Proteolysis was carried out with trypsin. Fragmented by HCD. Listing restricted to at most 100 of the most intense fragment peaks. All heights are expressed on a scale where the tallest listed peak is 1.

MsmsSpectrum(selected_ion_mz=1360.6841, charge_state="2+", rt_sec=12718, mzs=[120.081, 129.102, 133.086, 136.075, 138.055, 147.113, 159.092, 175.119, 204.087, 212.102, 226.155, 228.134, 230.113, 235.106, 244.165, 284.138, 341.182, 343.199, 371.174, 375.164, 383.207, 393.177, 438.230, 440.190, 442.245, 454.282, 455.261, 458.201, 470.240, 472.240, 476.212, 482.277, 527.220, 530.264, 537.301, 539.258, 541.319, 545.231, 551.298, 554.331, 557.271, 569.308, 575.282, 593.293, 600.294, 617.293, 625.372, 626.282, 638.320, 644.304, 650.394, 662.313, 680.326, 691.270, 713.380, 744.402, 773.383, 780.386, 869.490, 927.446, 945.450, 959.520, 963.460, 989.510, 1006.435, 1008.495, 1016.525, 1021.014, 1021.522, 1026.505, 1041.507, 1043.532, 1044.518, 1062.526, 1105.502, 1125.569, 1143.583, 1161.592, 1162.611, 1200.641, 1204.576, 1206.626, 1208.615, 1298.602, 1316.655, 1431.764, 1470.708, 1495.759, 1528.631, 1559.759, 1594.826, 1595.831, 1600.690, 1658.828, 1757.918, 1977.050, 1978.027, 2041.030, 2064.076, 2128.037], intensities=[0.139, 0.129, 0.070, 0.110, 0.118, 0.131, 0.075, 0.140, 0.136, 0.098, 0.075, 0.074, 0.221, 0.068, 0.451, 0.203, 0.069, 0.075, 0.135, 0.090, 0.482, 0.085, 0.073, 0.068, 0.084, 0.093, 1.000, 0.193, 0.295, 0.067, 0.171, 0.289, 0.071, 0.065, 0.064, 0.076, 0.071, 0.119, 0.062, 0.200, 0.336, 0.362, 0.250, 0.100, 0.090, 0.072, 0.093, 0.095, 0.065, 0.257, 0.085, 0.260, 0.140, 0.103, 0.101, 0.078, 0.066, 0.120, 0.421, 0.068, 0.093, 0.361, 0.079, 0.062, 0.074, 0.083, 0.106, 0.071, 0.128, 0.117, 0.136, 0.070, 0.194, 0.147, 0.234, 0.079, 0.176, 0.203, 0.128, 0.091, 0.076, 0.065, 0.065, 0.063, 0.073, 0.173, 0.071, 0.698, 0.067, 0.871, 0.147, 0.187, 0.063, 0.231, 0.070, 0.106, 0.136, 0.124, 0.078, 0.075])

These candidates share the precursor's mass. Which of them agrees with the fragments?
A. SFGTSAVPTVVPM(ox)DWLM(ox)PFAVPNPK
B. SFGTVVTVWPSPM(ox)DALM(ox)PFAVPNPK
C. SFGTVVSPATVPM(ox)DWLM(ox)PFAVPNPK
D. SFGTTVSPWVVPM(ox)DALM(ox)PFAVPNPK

The answer is D. b and y ions with a match: 10 for A, 13 for B, 10 for C and 20 for D.

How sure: very strong
Labelled peaks: 120.081 (immonium F) | 129.102 (y1-H2O) | 147.113 (y1) | 159.092 (immonium W) | 212.102 (internal-PN) | 226.155 (y2-H2O) | 235.106 (b2) | 244.165 (y2) | 284.138 (internal-PW) | 341.182 (y3-NH3) | 371.174 (internal-SPW) | 375.164 (b4-H2O) | 383.207 (internal-PWV) | 393.177 (b4) | 438.230 (y4-NH3) | 455.261 (y4) | 470.240 (internal-VSPW) | 476.212 (b5-H2O) | 482.277 (internal-PWVV) | 537.301 (y5-NH3) | 554.331 (y5) | 575.282 (b6-H2O) | 593.293 (b6) | 625.372 (y6) | 662.313 (b7-H2O) | 680.326 (b7) | 780.386 (y14++) | 869.490 (y8) | 945.450 (b9-H2O) | 963.460 (b9) | 1016.525 (y9) | 1021.014 (y18++) | 1021.522 (y18++ isotope) | 1044.518 (b10-H2O) | 1062.526 (b10) | 1143.583 (b11-H2O) | 1161.592 (b11) | 1200.641 (y11) | 1495.759 (y14-CH4SO) | 1559.759 (y14) | 1594.826 (y15-CH4SO) | 1595.831 (y15-CH4SO isotope) | 1658.828 (y15) | 2041.030 (y18)